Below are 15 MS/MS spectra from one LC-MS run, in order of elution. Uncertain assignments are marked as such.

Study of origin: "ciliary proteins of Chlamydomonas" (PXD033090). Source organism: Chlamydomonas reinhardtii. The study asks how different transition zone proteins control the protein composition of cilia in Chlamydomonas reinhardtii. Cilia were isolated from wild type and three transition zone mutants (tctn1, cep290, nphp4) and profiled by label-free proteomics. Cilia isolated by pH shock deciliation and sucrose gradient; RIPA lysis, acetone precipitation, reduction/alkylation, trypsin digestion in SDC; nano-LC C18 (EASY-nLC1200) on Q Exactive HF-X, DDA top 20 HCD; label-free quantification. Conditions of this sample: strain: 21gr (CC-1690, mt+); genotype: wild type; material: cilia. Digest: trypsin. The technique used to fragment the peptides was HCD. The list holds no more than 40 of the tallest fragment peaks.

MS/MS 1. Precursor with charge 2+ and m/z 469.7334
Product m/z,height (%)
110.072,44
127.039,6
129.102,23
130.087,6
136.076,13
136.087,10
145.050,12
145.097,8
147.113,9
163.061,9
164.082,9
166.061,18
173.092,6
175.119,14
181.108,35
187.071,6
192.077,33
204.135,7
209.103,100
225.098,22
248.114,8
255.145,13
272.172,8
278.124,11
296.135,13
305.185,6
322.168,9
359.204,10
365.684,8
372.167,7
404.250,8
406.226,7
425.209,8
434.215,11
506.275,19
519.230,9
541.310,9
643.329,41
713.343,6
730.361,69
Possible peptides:
  AHSHFSPR [0.99]
Order not shown by the fragments: none
Interpreted peaks:
immonium H	110.07
y1	175.12
a2	181.11
b2	209.10
int HS	225.10
y2-NH3	255.15
y2	272.17
b3-H2O	278.12
b3	296.14
y5^2	322.17
y3	359.20
y6^2	365.68
int SHF	372.17
y7-H2O^2	425.21
y7^2	434.22
y4	506.28
y5	643.33
y6-NH3	713.34
y6	730.36

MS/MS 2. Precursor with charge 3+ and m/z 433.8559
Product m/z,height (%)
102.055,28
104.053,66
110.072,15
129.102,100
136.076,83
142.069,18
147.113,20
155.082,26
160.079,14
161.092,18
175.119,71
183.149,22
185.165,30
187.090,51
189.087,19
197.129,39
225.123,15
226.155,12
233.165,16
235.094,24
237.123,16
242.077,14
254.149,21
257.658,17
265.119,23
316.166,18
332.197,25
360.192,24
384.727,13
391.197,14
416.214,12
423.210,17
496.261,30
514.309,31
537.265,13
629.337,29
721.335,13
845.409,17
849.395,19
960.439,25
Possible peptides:
  MMTSGATDDKDK [0.90]
Order not shown by the fragments: M1-S4, G5-A6, T7-D11
Interpreted peaks:
immonium M	104.05
y1-H2O	129.10
y1	147.11
a2	235.09
y6	721.34
y8	849.40
Likely also present: KVLDSEDNRPK/3 at m/z 434.23, with y4 514.31, y5 629.34, y7 845.41, y8 960.44

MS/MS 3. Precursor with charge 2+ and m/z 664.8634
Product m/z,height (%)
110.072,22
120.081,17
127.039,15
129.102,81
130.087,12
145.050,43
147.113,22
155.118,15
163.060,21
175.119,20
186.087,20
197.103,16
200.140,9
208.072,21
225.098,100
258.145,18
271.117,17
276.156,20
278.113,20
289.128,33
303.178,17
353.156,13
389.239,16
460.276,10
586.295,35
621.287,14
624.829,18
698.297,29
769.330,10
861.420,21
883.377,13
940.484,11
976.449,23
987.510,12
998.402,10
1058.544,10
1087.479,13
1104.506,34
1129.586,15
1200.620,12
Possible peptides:
  KAAAAEQQAALEK [0.99]
Order not shown by the fragments: A5-A9
Interpreted peaks:
y1-H2O	129.10
y1-NH3	130.09
y1	147.11
b2	200.14
y2-H2O	258.15
y2	276.16
y3	389.24
y4	460.28
b10	940.48
y9	987.51
y10	1058.54
y11	1129.59
y12	1200.62

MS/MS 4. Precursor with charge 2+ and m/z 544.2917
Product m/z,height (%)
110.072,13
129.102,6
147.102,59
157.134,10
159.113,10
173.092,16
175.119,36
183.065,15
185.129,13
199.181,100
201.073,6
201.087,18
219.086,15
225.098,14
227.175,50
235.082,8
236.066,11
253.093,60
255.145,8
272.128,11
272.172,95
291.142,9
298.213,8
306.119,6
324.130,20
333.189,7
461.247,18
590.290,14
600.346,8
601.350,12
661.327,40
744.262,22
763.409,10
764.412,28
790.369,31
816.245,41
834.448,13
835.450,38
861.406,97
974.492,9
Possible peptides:
  LLAEAEQSAR [0.99]
Order not shown by the fragments: S8-A9
Interpreted peaks:
int LA-CO	157.13
int AE-CO	173.09
y1	175.12
int LA	185.13
a2	199.18
int AE	201.09
b2	227.18
b3	298.21
y3	333.19
y4	461.25
y5	590.29
y6	661.33
y7	790.37
y8	861.41
y9	974.49
Likely also present: DHAYASGIRP/2 at m/z 543.77, with b2 253.09, y2 272.17, b3 324.13, y6 600.35, y7 763.41, y8 834.45

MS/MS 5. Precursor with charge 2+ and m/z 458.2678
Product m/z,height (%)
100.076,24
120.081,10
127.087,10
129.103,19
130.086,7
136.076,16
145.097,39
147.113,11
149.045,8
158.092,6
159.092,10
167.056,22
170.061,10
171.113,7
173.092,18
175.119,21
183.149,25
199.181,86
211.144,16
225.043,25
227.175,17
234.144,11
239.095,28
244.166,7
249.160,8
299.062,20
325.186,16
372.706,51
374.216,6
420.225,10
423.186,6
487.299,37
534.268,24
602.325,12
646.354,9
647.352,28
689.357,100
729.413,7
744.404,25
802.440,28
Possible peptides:
  LLSDLQAR [0.99]
Order not shown by the fragments: Q6-A7
Interpreted peaks:
y1-NH3	158.09
y1	175.12
a2	199.18
b2	227.18
y3	374.22
y4	487.30
y5	602.33
y6	689.36
y7	802.44

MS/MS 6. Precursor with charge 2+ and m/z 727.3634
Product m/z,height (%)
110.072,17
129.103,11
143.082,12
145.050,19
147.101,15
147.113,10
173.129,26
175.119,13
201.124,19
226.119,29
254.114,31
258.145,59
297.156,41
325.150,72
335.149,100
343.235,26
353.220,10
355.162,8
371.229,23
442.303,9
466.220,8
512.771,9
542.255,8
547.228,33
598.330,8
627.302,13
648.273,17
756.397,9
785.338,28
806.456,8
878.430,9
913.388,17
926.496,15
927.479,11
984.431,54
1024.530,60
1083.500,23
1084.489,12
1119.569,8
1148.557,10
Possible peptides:
  SLGLVAQHTPDC(cam)R [0.99]
Order not shown by the fragments: S1-L2, P10-D11
Interpreted peaks:
immonium H	110.07
a2	173.13
y1	175.12
b2	201.12
b3	258.15
y2	335.15
a4	343.24
b4-H2O	353.22
b4	371.23
y9^2	542.26
y4	547.23
y11^2	627.30
y5	648.27
y6	785.34
b8	806.46
y7	913.39
y8	984.43
y9	1083.50
b11	1119.57

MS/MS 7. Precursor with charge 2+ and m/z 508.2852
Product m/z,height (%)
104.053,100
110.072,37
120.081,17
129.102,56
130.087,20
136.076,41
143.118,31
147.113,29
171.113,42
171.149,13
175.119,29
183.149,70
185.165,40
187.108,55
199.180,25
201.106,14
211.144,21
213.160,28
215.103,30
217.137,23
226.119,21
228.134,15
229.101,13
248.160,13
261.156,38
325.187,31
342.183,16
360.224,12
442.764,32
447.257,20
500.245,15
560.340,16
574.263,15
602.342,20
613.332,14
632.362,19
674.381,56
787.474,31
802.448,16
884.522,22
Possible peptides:
  MPINLSVNK [0.99]
Order not shown by the fragments: none
Interpreted peaks:
immonium M	104.05
y1-H2O	129.10
y1-NH3	130.09
y1	147.11
a2	201.11
b2	229.10
y2	261.16
int PIN	325.19
b3	342.18
y3	360.22
y8^2	442.76
y4	447.26
y5	560.34
y6	674.38
y7	787.47
y8	884.52

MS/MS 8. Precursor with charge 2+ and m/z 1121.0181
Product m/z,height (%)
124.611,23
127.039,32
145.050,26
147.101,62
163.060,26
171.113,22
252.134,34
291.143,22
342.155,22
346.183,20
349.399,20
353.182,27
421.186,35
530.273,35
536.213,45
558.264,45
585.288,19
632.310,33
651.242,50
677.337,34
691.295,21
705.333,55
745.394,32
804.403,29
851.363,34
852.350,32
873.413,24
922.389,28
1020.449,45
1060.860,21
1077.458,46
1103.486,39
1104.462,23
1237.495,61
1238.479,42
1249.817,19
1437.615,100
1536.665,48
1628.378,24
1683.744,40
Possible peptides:
  IYSGHFVSIGC(cam)C(cam)DISAQGNR [0.90]
Order not shown by the fragments: I1-H5, S8-I9, G10-C11, S15-Q17, G18-R20
Interpreted peaks:
int GHF	342.16
y3	346.18
a5	530.27
b5	558.26
y6	632.31
a6	677.34
b12^2	691.30
b6	705.33
y7	745.39
b7	804.40
b8-H2O	873.41
y9	1020.45
y11	1237.50
y13	1437.62
y14	1536.67
y15	1683.74

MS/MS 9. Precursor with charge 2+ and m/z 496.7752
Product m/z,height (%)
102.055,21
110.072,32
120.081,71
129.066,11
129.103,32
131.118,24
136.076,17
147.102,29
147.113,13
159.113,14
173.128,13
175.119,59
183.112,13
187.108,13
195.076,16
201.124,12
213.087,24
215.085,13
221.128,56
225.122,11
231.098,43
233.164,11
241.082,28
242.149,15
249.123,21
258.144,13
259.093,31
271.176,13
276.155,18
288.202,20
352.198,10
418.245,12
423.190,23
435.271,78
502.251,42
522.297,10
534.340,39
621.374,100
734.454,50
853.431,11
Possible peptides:
  EELSVFLR [0.99]
Order not shown by the fragments: none
Interpreted peaks:
a1	102.06
immonium F	120.08
int SV-CO	159.11
int LS-CO	173.13
y1	175.12
int LS-H2O	183.11
int SV	187.11
int LS	201.12
a2	231.10
b2-H2O	241.08
b2	259.09
y2-NH3	271.18
y2	288.20
y3-NH3	418.25
y3	435.27
y4	534.34
y5	621.37
y6	734.45

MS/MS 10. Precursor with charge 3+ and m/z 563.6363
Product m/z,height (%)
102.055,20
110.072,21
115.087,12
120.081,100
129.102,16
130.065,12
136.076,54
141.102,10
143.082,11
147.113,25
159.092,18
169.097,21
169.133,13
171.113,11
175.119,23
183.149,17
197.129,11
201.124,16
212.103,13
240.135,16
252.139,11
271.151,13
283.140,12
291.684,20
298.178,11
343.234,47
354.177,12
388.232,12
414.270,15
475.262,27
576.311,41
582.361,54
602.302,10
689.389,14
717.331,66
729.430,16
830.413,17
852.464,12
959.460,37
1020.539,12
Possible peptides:
  AGTAAPISPAYLTSAAAR [0.90]
Order not shown by the fragments: A1-S8, P9-A10
Interpreted peaks:
immonium Y	136.08
y1	175.12
b3-H2O	212.10
int AAP	240.14
b4-H2O	283.14
int PIS	298.18
b5-H2O	354.18
y4	388.23
y5	475.26
y6	576.31
y7	689.39
y8	852.46
y10	1020.54
Likely also present: RNPYADLEFPAAPVK/3 at m/z 563.30, with y1 147.11, b2 271.15, y3 343.23, y4 414.27, y6 582.36, b5 602.30, b6 717.33, y7 729.43, b7 830.41, b8 959.46

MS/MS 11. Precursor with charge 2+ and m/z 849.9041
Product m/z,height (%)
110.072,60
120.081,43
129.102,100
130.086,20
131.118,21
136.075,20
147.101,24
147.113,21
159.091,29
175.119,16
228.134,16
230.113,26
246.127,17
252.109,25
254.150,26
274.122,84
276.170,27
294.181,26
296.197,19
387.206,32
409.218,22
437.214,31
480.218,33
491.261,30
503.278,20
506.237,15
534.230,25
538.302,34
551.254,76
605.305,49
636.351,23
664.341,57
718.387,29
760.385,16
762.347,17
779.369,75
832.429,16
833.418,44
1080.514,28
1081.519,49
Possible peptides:
  LC(cam)IIM(ox)EYAADGDLAK [0.90]
Order not shown by the fragments: L1-C2, I4-Y7, A8-D10, G11-A14
Interpreted peaks:
y1-H2O	129.10
y1-NH3	130.09
immonium Y	136.08
y1	147.11
a2	246.13
b2	274.12
b3	387.21
y5	503.28
y8	760.39

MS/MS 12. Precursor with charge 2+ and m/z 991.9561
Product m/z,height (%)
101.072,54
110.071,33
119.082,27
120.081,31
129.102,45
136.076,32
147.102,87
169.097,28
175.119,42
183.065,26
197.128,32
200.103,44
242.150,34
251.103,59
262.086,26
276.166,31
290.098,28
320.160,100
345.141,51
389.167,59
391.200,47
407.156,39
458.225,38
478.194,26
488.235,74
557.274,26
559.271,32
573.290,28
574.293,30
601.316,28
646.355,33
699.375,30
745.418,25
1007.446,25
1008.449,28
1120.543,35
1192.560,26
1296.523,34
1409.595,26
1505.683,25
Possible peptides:
  GAAFNLIC(cam)TGQDNDVMTR [0.90]
Order not shown by the fragments: G1-A3, F4-L6, C8-M16
Interpreted peaks:
a2	101.07
immonium F	120.08
y1	175.12
b3	200.10
y2	276.17
b6-NH3	557.27
b6	574.29
y11	1296.52
y12	1409.60
y13-NH3	1505.68

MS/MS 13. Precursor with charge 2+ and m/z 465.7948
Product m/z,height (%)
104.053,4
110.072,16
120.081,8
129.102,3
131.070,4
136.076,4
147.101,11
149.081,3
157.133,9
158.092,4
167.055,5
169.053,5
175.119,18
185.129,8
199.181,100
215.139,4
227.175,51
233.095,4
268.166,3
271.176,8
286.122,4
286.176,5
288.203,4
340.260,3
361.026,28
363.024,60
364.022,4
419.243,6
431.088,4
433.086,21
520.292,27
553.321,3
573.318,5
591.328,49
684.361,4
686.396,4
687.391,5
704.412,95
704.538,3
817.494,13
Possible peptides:
  LLLATMLR [0.99]
Order not shown by the fragments: none
Interpreted peaks:
immonium M	104.05
int LA-CO	157.13
y1-NH3	158.09
y1	175.12
int LA	185.13
a2	199.18
b2	227.18
int TM	233.10
int LAT-H2O	268.17
y2-NH3	271.18
int LAT	286.18
y2	288.20
b3	340.26
y3	419.24
y4	520.29
y5-H2O	573.32
y5	591.33
y6-H2O	686.40
y6-NH3	687.39
y6	704.41
y7	817.49

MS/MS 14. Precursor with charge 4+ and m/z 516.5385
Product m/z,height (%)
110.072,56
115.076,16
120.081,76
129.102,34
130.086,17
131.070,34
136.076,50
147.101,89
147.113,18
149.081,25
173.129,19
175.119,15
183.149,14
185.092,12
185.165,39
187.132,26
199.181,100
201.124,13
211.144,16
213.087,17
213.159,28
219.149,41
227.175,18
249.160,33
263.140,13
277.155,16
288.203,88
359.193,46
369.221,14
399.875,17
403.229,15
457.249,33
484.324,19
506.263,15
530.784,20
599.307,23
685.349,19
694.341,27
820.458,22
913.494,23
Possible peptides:
  LITGPLVHYSDLTHLAGQK [0.60]
Interpreted peaks:
immonium H	110.07
y1-H2O	129.10
y1-NH3	130.09
immonium Y	136.08
y1	147.11
a2	199.18
b2	227.18
y4	403.23
y12^2	685.35

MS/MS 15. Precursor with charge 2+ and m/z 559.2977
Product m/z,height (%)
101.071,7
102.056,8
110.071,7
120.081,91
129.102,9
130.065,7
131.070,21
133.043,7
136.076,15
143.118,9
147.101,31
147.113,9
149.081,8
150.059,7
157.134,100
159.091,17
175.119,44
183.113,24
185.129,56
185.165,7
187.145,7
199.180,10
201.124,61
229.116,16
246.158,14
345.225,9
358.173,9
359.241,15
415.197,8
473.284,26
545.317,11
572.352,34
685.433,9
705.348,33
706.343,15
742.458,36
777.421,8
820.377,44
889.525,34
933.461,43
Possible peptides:
  ALLDC(cam)WLAR [0.99]
Order not shown by the fragments: A1-L2
Interpreted peaks:
immonium C(cam)	133.04
a2	157.13
immonium W	159.09
y1	175.12
b2	185.13
int LD-CO	201.12
int LD	229.12
y2	246.16
y3	359.24
y4	545.32
y5	705.35
y6	820.38
y7	933.46